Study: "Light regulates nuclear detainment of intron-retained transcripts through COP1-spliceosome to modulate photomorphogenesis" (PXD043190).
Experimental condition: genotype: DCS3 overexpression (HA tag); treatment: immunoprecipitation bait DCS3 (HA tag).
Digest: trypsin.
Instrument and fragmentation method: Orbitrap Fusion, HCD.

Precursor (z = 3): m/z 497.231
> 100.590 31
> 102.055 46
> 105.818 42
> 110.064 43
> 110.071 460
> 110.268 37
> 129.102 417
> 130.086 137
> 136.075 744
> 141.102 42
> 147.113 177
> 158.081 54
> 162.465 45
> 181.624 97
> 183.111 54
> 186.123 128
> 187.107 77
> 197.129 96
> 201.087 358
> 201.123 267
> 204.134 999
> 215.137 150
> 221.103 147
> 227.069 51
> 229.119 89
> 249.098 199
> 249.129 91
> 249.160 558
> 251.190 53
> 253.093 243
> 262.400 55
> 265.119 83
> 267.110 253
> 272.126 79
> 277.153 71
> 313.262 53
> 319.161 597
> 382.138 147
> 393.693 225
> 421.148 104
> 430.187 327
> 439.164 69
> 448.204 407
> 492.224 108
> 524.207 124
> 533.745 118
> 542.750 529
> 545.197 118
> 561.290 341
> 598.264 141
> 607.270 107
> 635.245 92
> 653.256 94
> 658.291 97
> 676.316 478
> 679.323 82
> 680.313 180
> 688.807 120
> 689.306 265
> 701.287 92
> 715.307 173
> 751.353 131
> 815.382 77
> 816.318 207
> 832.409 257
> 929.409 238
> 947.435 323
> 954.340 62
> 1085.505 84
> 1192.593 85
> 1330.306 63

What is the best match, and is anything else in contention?
LYEHDGVDLEDGK
How sure: secure

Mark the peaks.
102.055	imm E
110.071	imm H
129.102	y1-H2O+
130.086	y1-NH3+
136.075	imm Y
147.113	y1+
186.123	y2-H2O+
187.107	y2-NH3+
201.123	internal DL-CO
204.134	y2+
229.119	internal DL
249.098	internal EH-H2O
249.160	a2+
253.093	internal HD
267.110	internal EH
272.126	internal DGV
277.153	b2+
319.161	y3+
382.138	internal EHD
448.204	y4+
533.745	y10-H2O++
542.750	y10++
545.197	internal YEHD
561.290	y5+
598.264	y11-H2O++
607.270	y11++
658.291	b5+
676.316	y6+
688.807	y12++
715.307	b6+
815.382	y8-NH3+
832.409	y8+
929.409	b8+
947.435	y9+

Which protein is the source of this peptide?
GDP-mannose transporter GONST1 (GONST1, Q941R4), residues 3 to 15 (shared; other genes: 2).

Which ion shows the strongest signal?
m/z 204.134 corresponds to y2+, i.e. the last 2 residues (GK), charge 1+.

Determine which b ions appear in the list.
b2, b5, b6 and b8.